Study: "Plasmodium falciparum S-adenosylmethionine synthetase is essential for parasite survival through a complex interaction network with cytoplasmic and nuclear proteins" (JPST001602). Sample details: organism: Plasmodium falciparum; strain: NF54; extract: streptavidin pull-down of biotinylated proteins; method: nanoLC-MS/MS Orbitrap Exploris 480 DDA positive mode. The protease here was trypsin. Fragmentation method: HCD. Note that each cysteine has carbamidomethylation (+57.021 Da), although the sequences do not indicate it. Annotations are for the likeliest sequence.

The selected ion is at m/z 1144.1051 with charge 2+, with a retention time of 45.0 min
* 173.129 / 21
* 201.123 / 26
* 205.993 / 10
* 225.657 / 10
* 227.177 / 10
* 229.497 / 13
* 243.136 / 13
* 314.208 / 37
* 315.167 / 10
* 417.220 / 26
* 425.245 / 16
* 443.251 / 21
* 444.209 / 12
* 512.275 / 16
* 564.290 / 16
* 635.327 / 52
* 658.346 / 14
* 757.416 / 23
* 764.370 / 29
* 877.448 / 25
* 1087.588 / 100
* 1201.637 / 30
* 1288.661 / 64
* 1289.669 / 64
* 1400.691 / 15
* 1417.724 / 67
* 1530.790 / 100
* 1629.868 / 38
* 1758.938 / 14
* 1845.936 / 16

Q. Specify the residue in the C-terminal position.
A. Arginine, written R.

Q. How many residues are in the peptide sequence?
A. The peptide has 21 residues.

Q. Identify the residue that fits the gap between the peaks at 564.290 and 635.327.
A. A gap of 71.037 fits alanine (A), residue mass 71.037.

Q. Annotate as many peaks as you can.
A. 417.220 [y4+], 564.290 [y5+], 635.327 [y6+], 764.370 [y7+], 877.448 [y8+], 1087.588 [y10+], 1201.637 [y11+], 1288.661 [y12+], 1417.724 [y13+], 1530.790 [y14+], 1629.868 [y15+], 201.123 [b2+], 314.208 [b3+], 443.251 [b4+], 658.346 [b6+], 757.416 [b7+], 1400.691 [y13-NH3+], 425.245 [b4-H2O+], 512.275 [b5-H2O+], 173.129 [a2+], 227.177 [internal LI], 243.136 [internal IE], 315.167 [internal SQV], 444.209 [internal ESQV], 1289.669 [y12+ M+1]

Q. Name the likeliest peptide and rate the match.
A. SLIESQVLESNPLLEAFGNAR, confident